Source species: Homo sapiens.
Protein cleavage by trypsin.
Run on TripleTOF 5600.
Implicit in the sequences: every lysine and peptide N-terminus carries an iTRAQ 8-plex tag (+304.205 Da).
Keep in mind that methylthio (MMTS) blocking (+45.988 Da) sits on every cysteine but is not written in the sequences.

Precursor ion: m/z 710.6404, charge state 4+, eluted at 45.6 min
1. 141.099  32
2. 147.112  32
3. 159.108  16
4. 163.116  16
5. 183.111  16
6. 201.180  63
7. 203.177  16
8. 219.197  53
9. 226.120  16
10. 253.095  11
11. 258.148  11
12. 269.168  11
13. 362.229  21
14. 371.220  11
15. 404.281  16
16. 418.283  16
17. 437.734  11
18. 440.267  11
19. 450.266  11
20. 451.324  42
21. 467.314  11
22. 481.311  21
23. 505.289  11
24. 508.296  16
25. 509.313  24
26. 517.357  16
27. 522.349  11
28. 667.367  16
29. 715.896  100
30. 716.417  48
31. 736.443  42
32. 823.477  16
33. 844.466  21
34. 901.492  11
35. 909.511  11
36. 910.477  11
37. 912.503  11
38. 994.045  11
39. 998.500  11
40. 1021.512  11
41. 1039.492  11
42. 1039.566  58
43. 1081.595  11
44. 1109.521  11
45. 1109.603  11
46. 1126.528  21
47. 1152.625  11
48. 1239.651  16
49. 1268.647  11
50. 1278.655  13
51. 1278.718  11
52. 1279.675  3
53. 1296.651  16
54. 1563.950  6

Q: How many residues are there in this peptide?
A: 22 residues long.

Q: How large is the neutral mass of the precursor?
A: 2838.532 Da, found by subtracting 1.00728 from the m/z and multiplying the difference by 4.

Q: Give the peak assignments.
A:
* 451.324 = y1
* 667.367 = y10(2+)
* 715.896 = y11(2+)
* 844.466 = y14(2+)
* 1109.603 = y19(2+)
* 362.229 = b1
* 736.443 = b4
* 823.477 = b5
* 910.477 = b6
* 1152.625 = b8
* 1239.651 = b9
* 1296.651 = b10
* 1021.512 = b7-H2O
* 1278.655 = b10-H2O
* 481.311 = a2
* 226.120 = internal PAG

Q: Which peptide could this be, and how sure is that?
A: GFLNSSELSGLPAGPDREGSLK
Confidence in the match: 99%
Close rivals: none in contention

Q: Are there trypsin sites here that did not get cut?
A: The enzyme failed to cut after R17, giving a count of 1.

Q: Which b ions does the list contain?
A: b1, b4, b5, b6, b8, b9 and b10.